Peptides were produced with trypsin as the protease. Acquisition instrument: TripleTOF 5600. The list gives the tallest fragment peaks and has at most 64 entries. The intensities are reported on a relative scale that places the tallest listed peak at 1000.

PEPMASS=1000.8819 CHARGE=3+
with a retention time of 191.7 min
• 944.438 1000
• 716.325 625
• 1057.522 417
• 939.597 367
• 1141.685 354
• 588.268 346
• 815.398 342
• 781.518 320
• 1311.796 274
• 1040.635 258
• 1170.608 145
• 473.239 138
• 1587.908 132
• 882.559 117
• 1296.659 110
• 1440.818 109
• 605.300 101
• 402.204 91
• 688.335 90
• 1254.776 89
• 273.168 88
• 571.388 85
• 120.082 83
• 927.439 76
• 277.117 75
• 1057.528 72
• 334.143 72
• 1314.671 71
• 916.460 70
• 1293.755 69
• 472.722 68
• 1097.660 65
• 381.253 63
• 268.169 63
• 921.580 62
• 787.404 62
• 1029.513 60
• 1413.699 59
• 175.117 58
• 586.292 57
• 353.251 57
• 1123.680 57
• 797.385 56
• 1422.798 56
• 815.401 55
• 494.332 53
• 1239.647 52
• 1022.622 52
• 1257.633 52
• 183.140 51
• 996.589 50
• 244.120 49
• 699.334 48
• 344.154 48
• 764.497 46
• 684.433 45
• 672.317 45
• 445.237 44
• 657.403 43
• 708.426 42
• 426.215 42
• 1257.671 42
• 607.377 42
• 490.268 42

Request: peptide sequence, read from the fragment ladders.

The precursor sits at m/z 1000.8819 with charge 3+, so the neutral mass is 2999.624 Da.

y series, C-terminal end first, starting from the mass of water plus a proton (19.018):
y1 175.117: +156.099 = R
y? 571.388: +396.271 = a gap, not read here
y? 781.518: +210.130 = perhaps L/I + P (order unknown)
y? 882.559: +101.041 = T
y? 939.597: +57.038 = G
y? 1040.635: +101.038 = T
y? 1141.685: +101.050 = T
y? 1254.776: +113.091 = L/I
y? 1311.796: +57.020 = G
y? 1587.908: +276.112 = perhaps E + F (order unknown)
Step from the last y ion to MH+: 1412.72 = a gap, not read here

Stepping through the b ions from the N-terminus, beginning from a proton (1.007):
b1 273.168: +272.161 = Q with the terminal +144.10
b2 402.204: +129.036 = E
b3 473.239: +71.035 = A
b4 588.268: +115.029 = D
b5 716.325: +128.057 = Q
b6 815.401: +99.076 = V
b7 944.438: +129.037 = E
b8 1057.528: +113.090 = L/I
b9 1170.608: +113.080 = L/I
b10 1257.633: +87.025 = S
b11 1314.671: +57.038 = G

Across the two ladders, b 1314.671 to the complement of y 1587.908: 99.06 = V

Combined: (+144.10)-QEADQVELLSGV<gap 276.112>GLTTGT<gap 210.130><gap 396.271>R. These steps give only the mass of each gap. L is written for L/I.

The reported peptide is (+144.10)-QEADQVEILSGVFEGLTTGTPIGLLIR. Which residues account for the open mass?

FE weighs 276.111, for the gap of 276.112.
PI weighs 210.137, for the gap of 210.130.
GLLI weighs 396.274, for the gap of 396.271.
Total: 2999.630 Da calculated, 2999.624 Da from the precursor.

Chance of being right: 0.99
Peak assignments: 120.082 imm. F; 175.117 y(1); 273.168 b(1); 277.117 int FE; 402.204 b(2); 473.239 b(3); 494.332 int PIGLL; 571.388 y(5); 588.268 b(4); 688.335 a(5); 716.325 b(5); 764.497 y(7)-NH3; 781.518 y(7); 787.404 a(6); 797.385 b(6)-H2O; 815.401 b(6); 882.559 y(8); 921.580 y(9)-H2O; 939.597 y(9); 944.438 b(7); 1022.622 y(10)-H2O; 1040.635 y(10); 1057.528 b(8); 1123.680 y(11)-H2O; 1141.685 y(11); 1170.608 b(9); 1239.647 b(10)-H2O; 1254.776 y(12); 1257.633 b(10); 1293.755 y(13)-H2O; 1296.659 b(11)-H2O; 1311.796 y(13); 1314.671 b(11); 1413.699 b(12); 1422.798 y(14)-H2O; 1440.818 y(14); 1587.908 y(15)